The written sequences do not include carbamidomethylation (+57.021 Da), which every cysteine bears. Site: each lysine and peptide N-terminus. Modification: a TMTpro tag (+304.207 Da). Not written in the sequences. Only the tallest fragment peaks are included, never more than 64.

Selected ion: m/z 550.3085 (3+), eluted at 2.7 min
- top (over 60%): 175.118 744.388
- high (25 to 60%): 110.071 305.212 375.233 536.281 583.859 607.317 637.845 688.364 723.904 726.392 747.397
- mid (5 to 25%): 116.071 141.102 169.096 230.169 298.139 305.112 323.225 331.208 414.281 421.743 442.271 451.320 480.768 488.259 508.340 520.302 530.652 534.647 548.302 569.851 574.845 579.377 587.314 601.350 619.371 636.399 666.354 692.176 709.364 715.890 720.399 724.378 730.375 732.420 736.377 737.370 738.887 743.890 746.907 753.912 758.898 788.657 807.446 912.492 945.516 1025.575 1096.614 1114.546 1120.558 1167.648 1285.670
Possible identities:
1. CAALSVRPDTVR | 99%
Molecular formula: C63[13C]7H122N20[15N]2O21S
Theoretical neutral mass: 1647.9051 Da
Precursor mass error: -0.9 ppm
Cleavages seen: 8 of 11
From protein: Tyrosine-protein phosphatase non-receptor type 23 (PTPN23, Q9H3S7)
Position in protein: 425-436
Assigned peaks: {"175.118": "y1", "305.212": "cleaved tag", "375.233": "y3", "421.743": "y7 2+", "536.281": "b2", "587.314": "y5", "607.317": "b3", "637.845": "b9 2+", "688.364": "b10 2+", "720.399": "b4", "726.392": "y6-NH3", "912.492": "y8-NH3", "1025.575": "y9-NH3", "1096.614": "y10-NH3", "1167.648": "y11-NH3"}

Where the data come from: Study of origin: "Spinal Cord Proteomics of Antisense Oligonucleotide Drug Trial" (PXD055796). The biological source of the sample is Homo sapiens. Experimental condition: run type: fraction series; material: spinal cord tissue; extract: high-pH reversed-phase peptide fraction; fraction: 86. Protein cleavage by trypsin. The fragmentation method was HCD, and the measurements were made on Orbitrap Astral.